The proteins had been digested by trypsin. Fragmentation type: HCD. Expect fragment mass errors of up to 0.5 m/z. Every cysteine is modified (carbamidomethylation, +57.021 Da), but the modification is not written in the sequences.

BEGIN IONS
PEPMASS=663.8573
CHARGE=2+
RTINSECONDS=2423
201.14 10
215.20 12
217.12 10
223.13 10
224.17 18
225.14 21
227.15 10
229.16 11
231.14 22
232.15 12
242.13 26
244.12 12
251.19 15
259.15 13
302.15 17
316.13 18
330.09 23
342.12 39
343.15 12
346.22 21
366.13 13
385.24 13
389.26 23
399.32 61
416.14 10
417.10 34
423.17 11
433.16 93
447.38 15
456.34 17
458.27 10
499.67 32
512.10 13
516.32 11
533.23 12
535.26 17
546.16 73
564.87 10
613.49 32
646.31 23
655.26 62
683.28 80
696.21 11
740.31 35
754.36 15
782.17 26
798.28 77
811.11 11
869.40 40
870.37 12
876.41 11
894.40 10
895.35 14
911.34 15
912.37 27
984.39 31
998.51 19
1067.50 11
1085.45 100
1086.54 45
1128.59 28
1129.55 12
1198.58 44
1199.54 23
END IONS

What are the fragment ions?
423.17 (y3); 683.28 (y5); 342.12 (y5²⁺); 740.31 (y6); 869.40 (y7); 984.39 (y8); 1085.45 (y9); 1198.58 (y10); 242.13 (b2); 343.15 (b3); 458.27 (b4); 1067.50 (y9-H2O); 224.17 (b2-H2O); 225.14 (b2-NH3); 876.41 (a8); 655.26 (precursor-H2O²⁺); 870.37 (y7 M+1); 1086.54 (y9 M+1); 1199.54 (y10 M+1)

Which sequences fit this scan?
1. KLTDEGFITFR [confident]

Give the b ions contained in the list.
b2, b3 and b4.

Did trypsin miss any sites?
1 missed: after K1.